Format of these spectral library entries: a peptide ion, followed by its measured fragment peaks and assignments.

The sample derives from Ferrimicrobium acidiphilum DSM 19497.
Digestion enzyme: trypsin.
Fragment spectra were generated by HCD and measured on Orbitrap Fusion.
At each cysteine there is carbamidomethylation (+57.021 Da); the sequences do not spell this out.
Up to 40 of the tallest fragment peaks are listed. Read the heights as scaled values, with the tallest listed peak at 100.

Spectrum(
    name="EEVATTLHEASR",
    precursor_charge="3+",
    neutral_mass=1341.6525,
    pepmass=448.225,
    peak_list=[(171.113,6,"internal VA"),(173.385,14),(173.403,15),(195.076,10),(203.103,6,"internal TT"),(213.087,12),(231.097,14,"a2"),(241.083,15,"b2-H2O"),(251.151,9,"internal LH"),(256.130,10),(259.094,13,"b2"),(300.149,30,"y5(2+)"),(312.157,11),(333.191,9,"y3"),(340.152,15,"b3-H2O"),(344.015,5),(356.692,19,"y6(2+)"),(362.030,8),(398.214,7,"y7-H2O(2+)"),(407.216,31,"y7(2+)"),(453.245,5,"internal TTLH"),(457.740,65,"y8(2+)"),(462.233,32,"y4"),(475.249,6),(484.253,25,"y9-H2O(2+)"),(490.282,9),(493.259,100,"y9(2+)"),(533.790,7,"y10-H2O(2+)"),(542.793,29,"y10(2+)"),(543.788,6),(564.256,7),(599.292,65,"y5"),(601.306,7),(607.353,7),(645.815,6),(665.316,6),(712.380,20,"y6"),(713.373,10),(813.426,23,"y7"),(914.469,14,"y8")]
)
Assignment confidence: 99%

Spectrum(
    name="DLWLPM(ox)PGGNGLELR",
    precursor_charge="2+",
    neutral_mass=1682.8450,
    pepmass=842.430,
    peak_list=[(153.102,3),(159.091,54,"immonium W"),(165.792,2),(173.389,21),(173.408,5),(175.120,3,"y1"),(181.097,2),(201.123,6,"a2"),(229.118,7,"b2"),(245.096,22,"internal PM(ox)"),(288.204,6,"y2"),(298.140,4),(300.169,3,"internal LW"),(307.910,3),(370.176,5),(399.643,3),(415.198,48,"b3"),(456.749,4,"y9(2+)"),(528.284,6,"b4"),(546.795,5,"y11-CH4SO(2+)"),(578.795,27,"y11(2+)"),(588.347,3),(603.342,4),(635.336,5,"y12(2+)"),(635.838,7,"y12(2+) isotope"),(810.424,3),(815.436,3,"y8"),(870.414,3),(912.493,72,"y9"),(1059.524,5,"y10"),(1092.581,59,"y11-CH4SO"),(1092.837,2),(1141.554,4),(1156.580,100,"y11"),(1205.675,7),(1269.670,8,"y12")]
)
Assignment confidence: 99%

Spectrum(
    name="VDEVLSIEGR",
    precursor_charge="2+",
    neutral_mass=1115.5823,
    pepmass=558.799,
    peak_list=[(113.071,4),(173.129,4,"internal LS-CO"),(173.393,15),(175.119,4,"y1"),(183.113,3,"internal LS-H2O"),(187.108,10,"a2"),(201.123,7,"internal LS"),(215.103,28,"b2"),(229.119,3,"internal EV"),(232.141,10,"y2"),(245.076,10,"internal DE"),(272.170,3),(316.151,5,"a3"),(326.140,4,"b3-H2O"),(344.146,53,"b3"),(361.184,10,"y3"),(397.211,4),(415.218,8,"a4"),(443.215,7,"b4"),(457.228,5,"internal DEVL"),(474.268,14,"y4"),(518.298,4),(526.259,3),(549.795,8,"p-H2O(2+)"),(561.301,72,"y5"),(587.298,5),(631.370,3),(656.366,3),(674.386,100,"y6"),(674.518,3),(684.884,3),(746.407,4),(773.454,28,"y7"),(786.392,3),(787.400,6),(875.435,4),(876.466,3),(884.483,3,"y8-H2O"),(902.496,31,"y8"),(1017.524,26,"y9")]
)
Assignment confidence: 99%

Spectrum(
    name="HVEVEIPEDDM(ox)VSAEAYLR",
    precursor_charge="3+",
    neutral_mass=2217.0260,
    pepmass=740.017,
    peak_list=[(167.269,3),(168.331,3),(173.388,16),(175.119,4,"y1"),(237.135,9,"b2"),(288.202,3,"y2"),(335.497,3),(338.145,3),(342.130,5,"internal PED"),(399.095,3),(405.050,3),(451.268,6,"y3"),(457.159,21,"internal PEDD"),(465.243,4,"b4"),(522.305,10,"y4"),(540.191,4),(582.766,4),(586.183,6),(594.292,27,"b5"),(604.194,23,"internal PEDDM(ox)"),(608.305,5),(651.349,16,"y5"),(675.267,5),(679.379,10,"a6"),(689.364,7,"b6-H2O"),(703.268,8,"internal PEDDM(ox)V"),(707.375,99,"b6"),(707.514,6),(713.019,6),(718.685,8,"p-CH4SO(3+)"),(722.385,26,"y6"),(747.321,3),(756.341,28,"y13(2+)"),(809.418,100,"y7"),(908.488,29,"y8"),(933.467,7,"b8"),(1055.518,7,"y9"),(1163.527,13,"b10"),(1310.560,13,"b11"),(1415.610,4)]
)
Assignment confidence: 99%

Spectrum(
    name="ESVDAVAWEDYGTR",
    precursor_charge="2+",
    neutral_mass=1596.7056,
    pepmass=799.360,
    peak_list=[(142.990,4),(147.838,4),(148.058,4),(173.393,38),(199.072,5,"b2-H2O"),(222.917,7),(322.959,6),(355.164,6),(369.900,5),(413.168,14,"b4-H2O"),(442.230,6),(484.205,31,"b5-H2O"),(496.251,9,"y4"),(502.216,8,"b5"),(583.272,6,"b6-H2O"),(611.286,11,"y5"),(740.323,23,"y6"),(901.417,5),(926.403,63,"y7"),(997.441,100,"y8"),(1096.511,32,"y9"),(1167.554,11,"y10"),(1282.569,27,"y11")]
)
Assignment confidence: 99%

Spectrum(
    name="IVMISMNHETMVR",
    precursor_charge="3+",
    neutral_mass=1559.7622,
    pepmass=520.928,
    peak_list=[(162.670,8),(173.385,30),(173.404,39),(185.165,40,"a2"),(213.160,21,"b2"),(217.138,14),(219.539,6),(229.712,7),(299.062,11),(301.060,13),(360.758,9),(417.034,12),(552.751,54,"y9(2+)"),(600.381,8),(609.299,34,"y10(2+)"),(635.326,9,"y5"),(645.000,10),(665.823,9),(666.305,19,"y11-NH3(2+)"),(674.816,98,"y11(2+)"),(675.316,100,"y11(2+) isotope"),(724.348,25,"y12(2+)"),(772.377,9,"y6"),(886.421,21,"y7"),(1056.439,8),(1104.492,34,"y9")]
)
Assignment confidence: 99%